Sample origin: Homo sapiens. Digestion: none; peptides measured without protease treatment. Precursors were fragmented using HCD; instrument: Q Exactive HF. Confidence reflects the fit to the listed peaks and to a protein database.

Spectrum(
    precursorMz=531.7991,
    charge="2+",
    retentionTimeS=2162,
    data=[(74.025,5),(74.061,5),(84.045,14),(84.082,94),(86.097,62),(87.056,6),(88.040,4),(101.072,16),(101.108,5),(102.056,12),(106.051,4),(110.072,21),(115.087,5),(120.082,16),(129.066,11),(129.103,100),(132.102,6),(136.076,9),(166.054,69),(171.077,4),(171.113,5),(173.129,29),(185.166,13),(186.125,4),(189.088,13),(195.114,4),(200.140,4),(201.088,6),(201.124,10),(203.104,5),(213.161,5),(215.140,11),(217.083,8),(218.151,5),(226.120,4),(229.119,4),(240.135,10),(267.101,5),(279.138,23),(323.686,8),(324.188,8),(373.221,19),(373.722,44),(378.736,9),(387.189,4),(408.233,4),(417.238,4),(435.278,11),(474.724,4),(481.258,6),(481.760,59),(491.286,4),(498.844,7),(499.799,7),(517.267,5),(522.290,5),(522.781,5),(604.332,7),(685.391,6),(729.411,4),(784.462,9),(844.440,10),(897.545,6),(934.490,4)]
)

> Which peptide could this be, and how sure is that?
KEEKGIVLM(ox) (prob. 99%)

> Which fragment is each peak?
166.054 is y1 +M(ox); 279.138 is y2 +L; 491.286 is y4 +IV; 934.490 is y8; 387.189 is b3 +KEE; 685.391 is b6 +KGI; 784.462 is b7 +V; 897.545 is b8 +L; 215.140 is y2-CH4SO; 240.135 is b2-H2O; 101.108 is a1; 499.799 is prec-CH4SO^2; 84.045 is E-H2O immonium; 84.082 is K-NH3 immonium; 86.097 is L/I immonium; 102.056 is E immonium

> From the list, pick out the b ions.
b3, b6, b7 and b8.

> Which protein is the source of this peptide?
ATP synthase mitochondrial F1 complex assembly factor 1 (ATPAF1, Q5TC12), residues 247 to 255.

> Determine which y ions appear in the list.
y1, y2, y4 and y8.

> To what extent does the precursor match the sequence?
Error +4.3 ppm vs. calculated m/z 531.7968.